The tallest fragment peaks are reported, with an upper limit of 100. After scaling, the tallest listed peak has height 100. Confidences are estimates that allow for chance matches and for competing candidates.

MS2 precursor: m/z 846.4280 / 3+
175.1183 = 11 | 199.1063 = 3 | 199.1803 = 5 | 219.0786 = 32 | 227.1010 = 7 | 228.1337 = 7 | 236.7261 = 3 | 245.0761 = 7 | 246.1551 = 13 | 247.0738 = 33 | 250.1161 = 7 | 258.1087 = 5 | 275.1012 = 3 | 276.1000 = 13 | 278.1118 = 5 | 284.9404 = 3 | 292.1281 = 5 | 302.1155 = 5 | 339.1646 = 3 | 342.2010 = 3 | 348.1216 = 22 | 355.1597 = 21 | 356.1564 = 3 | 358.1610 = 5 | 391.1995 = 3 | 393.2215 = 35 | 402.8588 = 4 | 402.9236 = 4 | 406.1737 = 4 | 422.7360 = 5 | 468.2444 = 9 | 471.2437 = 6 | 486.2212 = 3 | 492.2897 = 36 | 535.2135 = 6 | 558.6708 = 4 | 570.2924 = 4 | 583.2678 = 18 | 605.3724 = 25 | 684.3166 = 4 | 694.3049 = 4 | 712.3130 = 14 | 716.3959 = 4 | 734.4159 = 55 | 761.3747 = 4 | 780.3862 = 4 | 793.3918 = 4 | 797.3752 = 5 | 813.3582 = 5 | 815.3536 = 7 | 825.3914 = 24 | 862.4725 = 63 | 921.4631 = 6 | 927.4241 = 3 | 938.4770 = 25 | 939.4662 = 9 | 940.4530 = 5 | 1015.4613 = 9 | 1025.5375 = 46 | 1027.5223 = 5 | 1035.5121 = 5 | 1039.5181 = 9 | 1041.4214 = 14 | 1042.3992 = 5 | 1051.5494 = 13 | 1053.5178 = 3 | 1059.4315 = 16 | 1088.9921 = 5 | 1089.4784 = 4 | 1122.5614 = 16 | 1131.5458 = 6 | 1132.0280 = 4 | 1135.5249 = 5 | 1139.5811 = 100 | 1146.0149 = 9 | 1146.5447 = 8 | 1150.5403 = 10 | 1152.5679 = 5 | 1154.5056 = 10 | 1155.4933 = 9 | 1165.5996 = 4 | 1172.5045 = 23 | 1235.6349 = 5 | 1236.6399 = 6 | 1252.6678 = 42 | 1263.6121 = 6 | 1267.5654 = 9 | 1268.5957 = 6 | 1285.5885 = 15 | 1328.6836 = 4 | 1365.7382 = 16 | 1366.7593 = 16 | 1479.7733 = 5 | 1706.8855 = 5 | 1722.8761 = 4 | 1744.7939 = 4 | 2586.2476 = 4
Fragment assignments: 175.1183 is y1 +R, 246.1551 is y2 +A, 393.2215 is y3 +F, 492.2897 is y4 +V, 605.3724 is y5 +I, 734.4159 is y6 +E, 862.4725 is y7 +Q, 1025.5375 is y8 +Y, 1139.5811 is y9 +N, 570.2924 is y9²⁺, 1252.6678 is y10 +I, 1365.7382 is y11 +L, 1722.8761 is y14 +DEL, 247.0738 is b2 +DM, 348.1216 is b3 +T, 815.3536 is b7, 1059.4315 is b9 +DE, 1172.5045 is b10 +L, 1285.5885 is b11 +L, 716.3959 is y6-H2O, 422.7360 is y7-H2O²⁺, 1122.5614 is y9-NH3, 1235.6349 is y10-NH3, 1041.4214 is b9-H2O, 1042.3992 is b9-NH3, 1154.5056 is b10-H2O, 1155.4933 is b10-NH3, 1267.5654 is b11-H2O, 219.0786 is a2, 199.1063 is internal TP, 227.1010 is internal PE, 228.1337 is internal IN, 245.0761 is internal DE, 250.1161 is internal NY-CO, 258.1087 is internal EQ, 278.1118 is internal NY, 292.1281 is internal YQ, 342.2010 is internal EIV, 355.1597 is internal PEQ, 358.1610 is internal LDE, 468.2444 is internal PEQL, 471.2437 is internal LDEL, 535.2135 is internal NYQE, 583.2678 is internal PEQLD, 712.3130 is internal PEQLDE, 1236.6399 is y10-NH3 iso1
Hits: {"DMTPEQLDELLINYQEIVFAR": "99%"}
Modified residues: none
Precursor mass error: +4.0 ppm
Matched intensity: 72%
Cleavages seen: 15 of 20
Order not fixed by the main ion series: D1-M2, P4-L7, D8-E9

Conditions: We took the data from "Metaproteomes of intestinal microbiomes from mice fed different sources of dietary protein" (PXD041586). Sample conditions: strain: C57BL/6J; material: feces; treatment: 20% casein protein diet. Digest: trypsin. Note that the data were acquired on Q Exactive HF with HCD fragmentation.